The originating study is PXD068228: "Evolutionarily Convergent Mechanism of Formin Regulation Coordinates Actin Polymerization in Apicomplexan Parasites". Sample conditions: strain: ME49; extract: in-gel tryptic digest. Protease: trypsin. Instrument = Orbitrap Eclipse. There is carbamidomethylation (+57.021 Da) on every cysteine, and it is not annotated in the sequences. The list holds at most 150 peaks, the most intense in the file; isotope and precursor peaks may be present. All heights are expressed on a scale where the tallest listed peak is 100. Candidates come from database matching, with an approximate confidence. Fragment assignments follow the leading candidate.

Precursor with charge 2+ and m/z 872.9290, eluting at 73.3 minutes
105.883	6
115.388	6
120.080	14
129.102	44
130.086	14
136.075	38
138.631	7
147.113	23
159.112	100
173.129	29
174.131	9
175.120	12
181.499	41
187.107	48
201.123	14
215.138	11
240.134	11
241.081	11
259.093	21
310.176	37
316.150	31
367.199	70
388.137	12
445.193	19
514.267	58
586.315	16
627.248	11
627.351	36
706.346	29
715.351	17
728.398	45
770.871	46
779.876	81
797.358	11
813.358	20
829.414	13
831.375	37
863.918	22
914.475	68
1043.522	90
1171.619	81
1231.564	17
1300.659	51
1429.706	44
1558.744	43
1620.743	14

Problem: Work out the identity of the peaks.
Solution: y1 at 147.113, y2 at 310.176, y3 at 367.199, y4 at 514.267, y5 at 627.351, y6 at 728.398, y7 at 914.475, y8 at 1043.522, y9 at 1171.619, y9^2+ at 586.315, y10 at 1300.659, y11 at 1429.706, y11^2+ at 715.351, y12 at 1558.744, y12^2+ at 779.876, y13^2+ at 829.414, b2 at 187.107, b3 at 316.150, b4 at 445.193, b7 at 831.375, y1-H2O at 129.102, y1-NH3 at 130.086, y11-H2O^2+ at 706.346, y12-H2O^2+ at 770.871, b7-H2O at 813.358, a2 at 159.112, precursor-H2O^2+ at 863.918, int TL at 215.138, int EE-H2O at 241.081, int EE at 259.093, int EEE at 388.137, immonium F at 120.080, immonium Y at 136.075

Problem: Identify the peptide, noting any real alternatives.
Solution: SVEEEKEWTLFGYK
Est. probability: 99%
Lower-ranked matches: nothing close

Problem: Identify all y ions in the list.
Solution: y1, y2, y3, y4, y5, y6, y7, y8, y9, y10, y11, y12 and y13.

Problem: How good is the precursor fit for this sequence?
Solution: Theory gives m/z 872.9251; the error is then +4.5 ppm.

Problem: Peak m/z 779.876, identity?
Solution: That peak, m/z 779.876, is y12^2+: the last 12 residues (EEEKEWTLFGYK), charge 2+.